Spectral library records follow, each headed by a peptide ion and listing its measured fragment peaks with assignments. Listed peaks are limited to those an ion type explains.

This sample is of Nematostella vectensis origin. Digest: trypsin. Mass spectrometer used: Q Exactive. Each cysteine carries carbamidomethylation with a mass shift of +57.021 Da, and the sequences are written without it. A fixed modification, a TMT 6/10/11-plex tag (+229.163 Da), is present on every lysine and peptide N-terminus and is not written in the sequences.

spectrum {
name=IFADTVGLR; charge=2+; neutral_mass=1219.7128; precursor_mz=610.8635
112.087   8 <Imm-R-NH3>, 120.081   8 <Imm-F>, 143.117   8 <int GL-CO>, 158.092   18 <y1-NH3>, 171.111   7 <int GL>, 173.128   2 <int TV-CO>, 175.118   60 <y1>, 201.123   3 <int TV>, 219.112   1 <int FA>, 230.169   100 <tag ion>,
258.144   2 <int TVG>, 271.175   8 <y2-NH3>, 288.202   3 <y2>, 315.258   31 <a1>, 328.196   17 <y3-NH3>, 334.138   2 <int FAD>, 343.253   36 <b1>, 345.223   5 <y3>, 427.265   3 <y4-NH3>, 435.186   2 <int FADT>,
444.291   4 <y4>, 462.325   3 <a2>, 490.321   11 <b2>, 533.364   1 <a3>, 545.338   70 <y5>, 561.358   10 <b3>, 601.855   7 <p-H2O²⁺>, 642.353   1 <y6-H2O>, 643.339   2 <y6-NH3>, 660.364   6 <y6>,
676.383   52 <b4>, 731.402   8 <y7>, 749.435   3 <a5>, 759.422   7 <b5-H2O>, 777.430   29 <b5>, 848.505   3 <a6>, 858.488   6 <b6-H2O>, 876.499   9 <b6>, 878.463   34 <y8>, 933.520   31 <b7>
}
Certainty: 0.99

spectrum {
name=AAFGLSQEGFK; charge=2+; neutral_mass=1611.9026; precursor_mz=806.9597
101.071   2 <Imm-Q>, 102.055   2 <Imm-E>, 120.081   12 <Imm-F>, 198.087   4 <int SQ-H2O>, 201.123   2 <int LS>, 216.097   3 <int SQ>, 230.169   100 <tag ion>, 273.211   17 <a1>, 301.206   34 <b1>, 315.129   5 <int QEG>,
344.248   10 <a2>, 372.243   35 <b2>, 376.275   81 <y1>, 491.317   9 <a3>, 519.311   21 <b3>, 523.343   8 <y2>, 576.332   24 <b4>, 580.364   28 <y3>, 661.421   9 <a5>, 689.415   19 <b5>,
691.392   2 <y4-H2O>, 709.406   12 <y4>, 748.452   2 <a6>, 776.450   10 <b6>, 820.434   3 <y5-NH3>, 837.464   8 <y5>, 876.514   3 <a7>, 886.494   3 <b7-H2O>, 904.506   8 <b7>, 924.495   24 <y6>,
1005.558   3 <a8>, 1033.548   13 <b8>, 1037.581   6 <y7>, 1090.569   7 <b9>, 1094.600   19 <y8>, 1237.639   6 <b10>, 1241.671   14 <y9>, 1312.706   13 <y10>
}
Certainty: 0.99

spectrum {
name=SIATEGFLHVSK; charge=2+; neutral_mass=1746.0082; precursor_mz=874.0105
102.055   2 <Imm-E>, 110.071   18 <Imm-H>, 120.081   4 <Imm-F>, 230.169   100 <tag ion>, 289.207   3 <a1>, 317.201   19 <b1>, 376.275   54 <y1>, 402.291   6 <a2>, 412.275   2 <b2-H2O>, 430.284   12 <b2>,
463.307   29 <y2>, 473.328   4 <a3>, 501.322   11 <b3>, 562.375   7 <y3>, 602.367   5 <b4>, 699.432   12 <y4>, 731.414   7 <b5>, 788.430   8 <b6>, 812.516   5 <y5>, 865.504   12 <p-NH3²⁺>,
907.510   4 <a7>, 935.502   15 <b7>, 959.586   3 <y6>, 1016.603   5 <y7>, 1048.584   10 <b8>, 1145.654   2 <y8>, 1185.642   9 <b9>, 1246.697   2 <y9>, 1256.715   2 <a10>, 1284.721   2 <b10>,
1317.731   3 <y10>
}
Certainty: 0.99